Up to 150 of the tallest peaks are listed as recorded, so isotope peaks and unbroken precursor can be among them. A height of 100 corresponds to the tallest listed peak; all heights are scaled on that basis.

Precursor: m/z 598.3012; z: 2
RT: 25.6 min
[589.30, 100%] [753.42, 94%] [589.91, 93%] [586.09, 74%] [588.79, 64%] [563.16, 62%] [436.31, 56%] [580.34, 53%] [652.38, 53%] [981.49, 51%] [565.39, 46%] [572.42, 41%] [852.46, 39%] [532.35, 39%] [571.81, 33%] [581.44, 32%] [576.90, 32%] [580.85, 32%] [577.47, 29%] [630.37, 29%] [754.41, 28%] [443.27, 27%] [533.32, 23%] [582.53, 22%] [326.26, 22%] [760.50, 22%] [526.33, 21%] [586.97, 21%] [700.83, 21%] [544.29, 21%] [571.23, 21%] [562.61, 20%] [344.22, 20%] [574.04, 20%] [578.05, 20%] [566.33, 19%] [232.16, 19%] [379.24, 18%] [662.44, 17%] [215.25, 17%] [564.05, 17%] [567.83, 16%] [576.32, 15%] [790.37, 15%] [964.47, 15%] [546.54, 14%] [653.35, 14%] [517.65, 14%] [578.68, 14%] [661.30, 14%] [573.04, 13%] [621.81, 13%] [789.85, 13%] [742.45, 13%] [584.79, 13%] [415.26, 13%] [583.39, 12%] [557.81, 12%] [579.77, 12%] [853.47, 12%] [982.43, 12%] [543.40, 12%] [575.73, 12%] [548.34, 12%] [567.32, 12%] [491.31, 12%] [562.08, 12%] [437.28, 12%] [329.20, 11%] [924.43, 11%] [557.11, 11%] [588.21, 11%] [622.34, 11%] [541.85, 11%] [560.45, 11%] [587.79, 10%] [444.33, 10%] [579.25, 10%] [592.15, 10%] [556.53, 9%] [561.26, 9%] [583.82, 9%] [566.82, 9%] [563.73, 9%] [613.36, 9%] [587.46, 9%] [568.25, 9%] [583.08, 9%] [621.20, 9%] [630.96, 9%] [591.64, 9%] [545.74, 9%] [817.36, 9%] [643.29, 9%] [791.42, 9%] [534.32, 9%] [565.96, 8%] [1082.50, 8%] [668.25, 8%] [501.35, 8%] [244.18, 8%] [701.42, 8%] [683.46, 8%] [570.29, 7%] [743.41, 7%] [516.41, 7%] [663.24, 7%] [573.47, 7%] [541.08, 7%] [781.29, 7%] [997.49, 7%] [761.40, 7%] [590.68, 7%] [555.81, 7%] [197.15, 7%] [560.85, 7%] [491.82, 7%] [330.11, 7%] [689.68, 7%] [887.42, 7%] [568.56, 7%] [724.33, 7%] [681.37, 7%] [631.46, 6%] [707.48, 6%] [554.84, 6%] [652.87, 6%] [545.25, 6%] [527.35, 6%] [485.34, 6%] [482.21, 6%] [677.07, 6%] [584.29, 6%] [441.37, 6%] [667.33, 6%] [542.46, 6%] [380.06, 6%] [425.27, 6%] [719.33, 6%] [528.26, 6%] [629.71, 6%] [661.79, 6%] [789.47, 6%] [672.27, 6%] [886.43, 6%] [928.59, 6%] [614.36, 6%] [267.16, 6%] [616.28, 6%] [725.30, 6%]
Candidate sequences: unknown

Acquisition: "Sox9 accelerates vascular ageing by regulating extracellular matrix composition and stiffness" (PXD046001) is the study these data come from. Sample: Homo sapiens. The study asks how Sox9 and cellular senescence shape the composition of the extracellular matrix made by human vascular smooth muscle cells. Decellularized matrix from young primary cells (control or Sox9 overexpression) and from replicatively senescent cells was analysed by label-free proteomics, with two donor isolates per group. Sample conditions: strain: primary aortic vascular smooth muscle cells; material: decellularized extracellular matrix; genotype: control; treatment: EGFP control adenovirus; cell state: young (early passage). Digestion protease: trypsin. The measurements were made on Orbitrap Fusion Lumos. Fragments were measured at unit resolution, so match them within 0.5 m/z.